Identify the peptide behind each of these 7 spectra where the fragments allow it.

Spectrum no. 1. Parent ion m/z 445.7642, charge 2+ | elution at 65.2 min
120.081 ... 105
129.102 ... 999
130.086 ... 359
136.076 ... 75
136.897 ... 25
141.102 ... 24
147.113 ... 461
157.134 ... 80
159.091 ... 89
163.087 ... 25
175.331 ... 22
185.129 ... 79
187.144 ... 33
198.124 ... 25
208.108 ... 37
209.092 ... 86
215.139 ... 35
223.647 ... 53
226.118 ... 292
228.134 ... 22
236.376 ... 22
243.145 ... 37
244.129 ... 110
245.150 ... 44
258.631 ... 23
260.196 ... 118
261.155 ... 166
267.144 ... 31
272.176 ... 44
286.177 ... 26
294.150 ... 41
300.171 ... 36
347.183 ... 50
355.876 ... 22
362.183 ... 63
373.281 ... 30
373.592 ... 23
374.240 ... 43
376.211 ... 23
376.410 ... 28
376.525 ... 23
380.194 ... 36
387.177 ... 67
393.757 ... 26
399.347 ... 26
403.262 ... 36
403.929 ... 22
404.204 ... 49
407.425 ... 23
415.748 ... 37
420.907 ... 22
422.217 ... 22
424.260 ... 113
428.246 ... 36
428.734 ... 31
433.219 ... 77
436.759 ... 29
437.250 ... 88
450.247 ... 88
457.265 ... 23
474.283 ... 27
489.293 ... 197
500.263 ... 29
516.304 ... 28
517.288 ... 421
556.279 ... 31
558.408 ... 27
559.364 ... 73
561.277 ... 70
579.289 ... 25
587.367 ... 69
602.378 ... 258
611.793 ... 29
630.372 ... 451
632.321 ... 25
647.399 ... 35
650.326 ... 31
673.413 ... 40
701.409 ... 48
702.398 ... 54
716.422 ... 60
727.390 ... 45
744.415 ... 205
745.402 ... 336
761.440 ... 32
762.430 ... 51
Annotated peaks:
* 120.081 = immonium F
* 129.102 = y1-H2O
* 130.086 = y1-NH3
* 147.113 = y1
* 163.087 = a1
* 243.145 = y2-H2O
* 244.129 = y2-NH3
* 261.155 = y2
* 347.183 = b2
* 374.240 = y3
* 376.211 = a3
* 387.177 = b3-NH3
* 404.204 = b3
* 436.759 = parent-H2O++
* 437.250 = parent-NH3++
* 489.293 = a4
* 500.263 = b4-NH3
* 517.288 = b4
* 602.378 = a5
* 630.372 = b5
* 716.422 = a6
* 727.390 = b6-NH3
* 744.415 = b6
Peptide call: [+43.0058]-FRGILNK [very likely]

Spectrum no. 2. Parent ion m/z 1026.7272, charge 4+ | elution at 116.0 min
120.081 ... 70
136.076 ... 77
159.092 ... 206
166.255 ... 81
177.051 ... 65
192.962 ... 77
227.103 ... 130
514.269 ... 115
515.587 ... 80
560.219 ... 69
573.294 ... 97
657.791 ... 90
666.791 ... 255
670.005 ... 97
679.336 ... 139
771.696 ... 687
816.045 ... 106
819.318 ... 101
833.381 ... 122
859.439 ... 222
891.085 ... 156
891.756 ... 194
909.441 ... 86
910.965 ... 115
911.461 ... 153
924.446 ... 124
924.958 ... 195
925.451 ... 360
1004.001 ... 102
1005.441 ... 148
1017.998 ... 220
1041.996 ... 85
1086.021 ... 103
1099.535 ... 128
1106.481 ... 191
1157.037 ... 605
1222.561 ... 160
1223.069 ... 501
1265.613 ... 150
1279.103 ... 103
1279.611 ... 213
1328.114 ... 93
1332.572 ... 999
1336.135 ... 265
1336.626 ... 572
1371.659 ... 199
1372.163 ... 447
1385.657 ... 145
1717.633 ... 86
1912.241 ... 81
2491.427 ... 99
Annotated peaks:
* 120.081 = immonium F
* 136.076 = immonium Y
* 159.092 = immonium W
* 227.103 = internal PE
* 514.269 = y4
* 573.294 = b15+++
* 657.791 = y12-H2O++
* 666.791 = y12++
* 771.696 = b19+++
* 833.381 = y7
* 859.439 = b15++
* 891.085 = b22+++
* 924.958 = b16++
* 1005.441 = y9
* 1017.998 = b17++
* 1099.535 = b18++
* 1106.481 = y10
* 1157.037 = b19++
* 1222.561 = b20++
* 1223.069 = b20++ isotope
* 1279.103 = b21++
* 1279.611 = b21++ isotope
* 1332.572 = y12
* 1336.135 = b22++
* 1336.626 = b22++ isotope
* 1385.657 = b23++
Peptide call: SQRPTPAHWRFGPAQMWYDMLNVPETGDGFDYGFK isolated at M+2 [very likely]

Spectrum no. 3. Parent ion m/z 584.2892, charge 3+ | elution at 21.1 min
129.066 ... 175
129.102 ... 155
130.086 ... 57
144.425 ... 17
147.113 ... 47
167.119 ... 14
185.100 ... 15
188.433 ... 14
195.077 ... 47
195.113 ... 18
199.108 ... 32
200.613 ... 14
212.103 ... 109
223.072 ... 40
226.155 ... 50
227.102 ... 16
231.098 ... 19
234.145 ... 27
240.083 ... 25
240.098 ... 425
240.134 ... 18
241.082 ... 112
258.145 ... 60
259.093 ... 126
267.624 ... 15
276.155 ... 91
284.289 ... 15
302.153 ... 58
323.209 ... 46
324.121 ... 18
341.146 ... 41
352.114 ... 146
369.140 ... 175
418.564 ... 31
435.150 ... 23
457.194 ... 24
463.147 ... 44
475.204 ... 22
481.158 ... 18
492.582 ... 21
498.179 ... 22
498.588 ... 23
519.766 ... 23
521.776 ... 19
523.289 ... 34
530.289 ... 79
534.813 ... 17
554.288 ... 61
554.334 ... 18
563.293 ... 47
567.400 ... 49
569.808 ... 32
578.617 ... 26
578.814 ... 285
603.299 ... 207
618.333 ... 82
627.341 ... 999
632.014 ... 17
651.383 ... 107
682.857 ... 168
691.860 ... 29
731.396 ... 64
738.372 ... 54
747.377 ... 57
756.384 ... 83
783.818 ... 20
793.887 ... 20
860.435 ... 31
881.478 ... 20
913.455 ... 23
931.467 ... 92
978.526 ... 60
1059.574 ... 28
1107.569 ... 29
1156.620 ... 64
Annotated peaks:
* 129.102 = y1-H2O
* 130.086 = y1-NH3
* 147.113 = y1
* 167.119 = internal PP-CO
* 195.113 = internal PP
* 199.108 = internal PT
* 212.103 = a2
* 223.072 = b2-NH3
* 226.155 = internal PK
* 227.102 = internal EP
* 231.098 = internal TE
* 240.098 = b2
* 241.082 = internal EE-H2O
* 258.145 = y2-H2O
* 259.093 = internal EE
* 276.155 = y2
* 302.153 = y5++
* 323.209 = internal PPK
* 341.146 = a3
* 352.114 = b3-NH3
* 369.140 = b3
* 457.194 = internal PTEE
* 481.158 = b4-NH3
* 498.179 = b4
* 521.776 = y9-NH3++
* 523.289 = internal PPKAE
* 530.289 = y9++
* 569.808 = y10-H2O++
* 578.617 = parent-NH3+++
* 578.814 = y10++
* 603.299 = y5
* 618.333 = y11-H2O++
* 627.341 = y11++
* 651.383 = internal PPKAEK
* 682.857 = y12-H2O++
* 691.860 = y12++
* 731.396 = y6
* 747.377 = y13-H2O++
* 756.384 = y13++
* 860.435 = y7
* 913.455 = y8-H2O
* 931.467 = y8
* 1059.574 = y9
* 1156.620 = y10
Peptide call: [-18.0106]-EQEEPPKAEKPTEEK [likely]

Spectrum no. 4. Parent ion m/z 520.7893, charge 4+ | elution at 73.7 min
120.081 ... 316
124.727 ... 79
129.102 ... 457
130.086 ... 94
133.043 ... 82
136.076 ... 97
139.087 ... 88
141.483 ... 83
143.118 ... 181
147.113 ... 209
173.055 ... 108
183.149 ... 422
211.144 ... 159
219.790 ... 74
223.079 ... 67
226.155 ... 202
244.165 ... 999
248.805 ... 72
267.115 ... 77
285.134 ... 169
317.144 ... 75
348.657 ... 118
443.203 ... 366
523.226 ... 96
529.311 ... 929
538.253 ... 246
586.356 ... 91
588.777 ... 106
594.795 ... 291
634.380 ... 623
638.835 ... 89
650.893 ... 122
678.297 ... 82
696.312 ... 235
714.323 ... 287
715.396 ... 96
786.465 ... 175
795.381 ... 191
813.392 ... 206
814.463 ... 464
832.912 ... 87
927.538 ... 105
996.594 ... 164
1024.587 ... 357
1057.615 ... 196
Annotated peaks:
* 120.081 = immonium F
* 129.102 = y1-H2O
* 130.086 = y1-NH3
* 136.076 = immonium Y
* 147.113 = y1
* 183.149 = internal PL-CO
* 211.144 = internal PL
* 226.155 = y2-H2O
* 244.165 = y2
* 285.134 = internal FH
* 348.657 = b6-H2O++
* 443.203 = b3
* 529.311 = y9++
* 634.380 = y11++
* 696.312 = b6-H2O
* 714.323 = b6
* 795.381 = b7-H2O
* 813.392 = b7
* 1057.615 = y9
Peptide call: [+57.0215]-TFHPSSVPLPLRQGYVPK [long shot] or TFH[+57.0215]PSSVPLPLRQGYVPK [long shot]
The fragments leave the site open.

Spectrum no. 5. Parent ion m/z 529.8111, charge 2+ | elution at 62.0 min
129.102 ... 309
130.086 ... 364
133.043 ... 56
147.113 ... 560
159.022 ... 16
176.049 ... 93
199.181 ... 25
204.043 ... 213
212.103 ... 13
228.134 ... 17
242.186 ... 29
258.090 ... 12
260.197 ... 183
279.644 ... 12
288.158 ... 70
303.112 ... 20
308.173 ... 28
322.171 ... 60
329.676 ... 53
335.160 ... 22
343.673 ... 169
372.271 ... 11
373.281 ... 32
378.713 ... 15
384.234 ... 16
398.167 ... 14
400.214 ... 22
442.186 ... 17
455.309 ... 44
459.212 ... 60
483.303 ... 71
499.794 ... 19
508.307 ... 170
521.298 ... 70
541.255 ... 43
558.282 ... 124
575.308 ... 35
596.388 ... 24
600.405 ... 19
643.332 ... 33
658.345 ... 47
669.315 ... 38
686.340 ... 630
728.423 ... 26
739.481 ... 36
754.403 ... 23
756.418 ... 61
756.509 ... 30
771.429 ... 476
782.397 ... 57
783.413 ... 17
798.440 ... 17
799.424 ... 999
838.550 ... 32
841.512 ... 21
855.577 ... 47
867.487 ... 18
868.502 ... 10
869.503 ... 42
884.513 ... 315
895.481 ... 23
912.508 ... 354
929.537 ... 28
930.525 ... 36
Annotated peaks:
* 129.102 = y1-H2O
* 130.086 = y1-NH3
* 133.043 = immonium C(cam)
* 147.113 = y1
* 176.049 = a1
* 204.043 = b1
* 228.134 = internal VQ
* 242.186 = y2-H2O
* 260.197 = y2
* 279.644 = b4++
* 303.112 = b2
* 335.160 = b5-NH3++
* 343.673 = b5++
* 373.281 = y3
* 384.234 = internal RVQ
* 400.214 = b6++
* 442.186 = b3-NH3
* 459.212 = b3
* 483.303 = internal VRVQ
* 521.298 = parent-NH3++
* 541.255 = b4-NH3
* 558.282 = b4
* 600.405 = y5
* 658.345 = a5
* 669.315 = b5-NH3
* 686.340 = b5
* 739.481 = y6-NH3
* 756.509 = y6
* 771.429 = a6
* 782.397 = b6-NH3
* 799.424 = b6
* 838.550 = y7-NH3
* 855.577 = y7
* 884.513 = a7
* 895.481 = b7-NH3
* 912.508 = b7
Peptide call: [+43.0058]-C[+57.0215]VRVQLIK [very likely]

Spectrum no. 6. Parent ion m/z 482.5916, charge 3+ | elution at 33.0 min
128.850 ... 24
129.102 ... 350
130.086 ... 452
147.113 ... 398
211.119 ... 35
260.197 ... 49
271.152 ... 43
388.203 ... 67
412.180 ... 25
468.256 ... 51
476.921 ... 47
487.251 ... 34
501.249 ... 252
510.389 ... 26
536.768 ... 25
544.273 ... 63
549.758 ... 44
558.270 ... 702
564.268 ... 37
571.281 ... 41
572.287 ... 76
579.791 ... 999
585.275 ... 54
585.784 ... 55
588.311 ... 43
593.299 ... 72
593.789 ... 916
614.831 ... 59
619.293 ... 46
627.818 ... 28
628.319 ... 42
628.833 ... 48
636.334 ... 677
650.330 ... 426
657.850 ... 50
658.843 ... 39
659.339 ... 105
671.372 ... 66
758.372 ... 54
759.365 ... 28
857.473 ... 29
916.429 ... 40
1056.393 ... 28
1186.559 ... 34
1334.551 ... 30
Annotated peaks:
* 129.102 = y1-H2O
* 130.086 = y1-NH3
* 147.113 = y1
* 260.197 = y2
* 271.152 = b2
* 388.203 = b6++
* 412.180 = internal PENA
* 476.921 = parent-NH3+++
* 501.249 = b8++
* 549.758 = b9-NH3++
* 558.270 = b9++
* 585.275 = b10-NH3++
* 588.311 = y10++
* 593.789 = b10++
* 619.293 = b5
* 650.330 = b11++
* 657.850 = y11-NH3++
* 671.372 = y6
* 758.372 = b6-NH3
Peptide call: [+43.0058]-ARYGQRPENALK [likely]

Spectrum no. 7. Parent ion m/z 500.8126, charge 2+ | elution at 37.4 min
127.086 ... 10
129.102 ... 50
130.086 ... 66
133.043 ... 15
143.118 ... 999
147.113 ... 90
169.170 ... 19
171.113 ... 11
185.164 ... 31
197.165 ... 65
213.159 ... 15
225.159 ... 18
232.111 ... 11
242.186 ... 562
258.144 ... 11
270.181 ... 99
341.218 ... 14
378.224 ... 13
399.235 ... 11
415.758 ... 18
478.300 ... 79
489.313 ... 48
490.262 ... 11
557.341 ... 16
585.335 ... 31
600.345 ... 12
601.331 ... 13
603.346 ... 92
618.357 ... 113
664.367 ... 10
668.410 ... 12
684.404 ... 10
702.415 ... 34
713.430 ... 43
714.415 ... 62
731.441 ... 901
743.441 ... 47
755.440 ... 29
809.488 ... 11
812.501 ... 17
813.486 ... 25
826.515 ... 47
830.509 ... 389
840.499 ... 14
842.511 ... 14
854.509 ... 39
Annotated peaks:
* 129.102 = y1-H2O
* 130.086 = y1-NH3
* 143.118 = a1
* 147.113 = y1
* 171.113 = b1
* 185.164 = internal VL-CO
* 213.159 = internal VL
* 242.186 = a2
* 270.181 = b2
* 378.224 = b6++
* 399.235 = internal LER
* 415.758 = y7++
* 489.313 = y4
* 600.345 = y5-H2O
* 601.331 = y5-NH3
* 618.357 = y5
* 668.410 = b5
* 713.430 = y6-H2O
* 714.415 = y6-NH3
* 731.441 = y6
* 755.440 = b6
* 812.501 = y7-H2O
* 813.486 = y7-NH3
* 826.515 = a7
* 830.509 = y7
* 854.509 = b7
Peptide call: [+57.0215]-LVLERSVK [likely]

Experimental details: Sampled organism(s): Trichoplusia ni. Conditions of this sample: strain: High Five cells; material: purified recombinant human UBR4/KCMF1/CALM1 complex with copurified insect proteins; extract: HisTrap affinity and size-exclusion purification. The proteins underwent trypsin digestion. Precursors were fragmented using HCD; instrument: Orbitrap Exploris 480.